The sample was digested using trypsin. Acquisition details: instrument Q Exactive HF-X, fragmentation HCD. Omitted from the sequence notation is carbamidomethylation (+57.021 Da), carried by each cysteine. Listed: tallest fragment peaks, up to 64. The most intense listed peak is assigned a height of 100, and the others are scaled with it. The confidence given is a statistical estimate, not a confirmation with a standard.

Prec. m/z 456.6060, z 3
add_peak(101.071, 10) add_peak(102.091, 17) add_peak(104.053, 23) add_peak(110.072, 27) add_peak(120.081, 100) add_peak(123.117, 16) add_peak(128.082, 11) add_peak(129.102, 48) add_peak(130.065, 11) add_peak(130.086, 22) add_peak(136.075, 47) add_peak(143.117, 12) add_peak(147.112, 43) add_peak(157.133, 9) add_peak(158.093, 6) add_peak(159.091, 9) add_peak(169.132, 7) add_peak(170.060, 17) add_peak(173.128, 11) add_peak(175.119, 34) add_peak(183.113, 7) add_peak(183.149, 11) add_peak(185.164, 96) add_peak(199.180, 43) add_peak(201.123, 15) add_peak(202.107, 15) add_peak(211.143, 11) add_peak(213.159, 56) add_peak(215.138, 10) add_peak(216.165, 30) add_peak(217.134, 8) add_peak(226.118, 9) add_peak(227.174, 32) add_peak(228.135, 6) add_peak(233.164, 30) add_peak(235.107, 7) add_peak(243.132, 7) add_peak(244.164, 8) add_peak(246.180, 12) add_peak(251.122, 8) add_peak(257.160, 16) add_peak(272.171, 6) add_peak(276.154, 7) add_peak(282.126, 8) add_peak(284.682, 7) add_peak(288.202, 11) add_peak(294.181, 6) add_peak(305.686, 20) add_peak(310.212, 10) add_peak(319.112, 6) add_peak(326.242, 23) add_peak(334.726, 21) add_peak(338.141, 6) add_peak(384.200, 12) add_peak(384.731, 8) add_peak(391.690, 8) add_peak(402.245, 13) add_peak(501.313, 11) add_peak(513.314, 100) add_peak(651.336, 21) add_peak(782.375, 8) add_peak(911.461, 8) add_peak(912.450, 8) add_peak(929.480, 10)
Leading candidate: LVIISNNTPQLR (near certain, 99%)
Modifications: none | Elemental formula: C60H106N18O18 | Calculated monoisotopic mass: 1366.7932 Da | Precursor mass error: +2.1 ppm | Intensity explained: 30% | Cleavages seen: 6 of 11 | Observed mass: 1366.796 Da | Stretches of unproven order: L1-V2, S5-T8, P9-Q10
Explained peaks:
- imm(Q), 101.071
- y1-NH3, 158.093
- y1, 175.119
- a2, 185.164
- b2, 213.159
- y4++, 257.160
- y2, 288.202
- b3, 326.242
- y4, 513.314
- y8-H2O, 911.461
- y8-NH3, 912.450
- y8, 929.480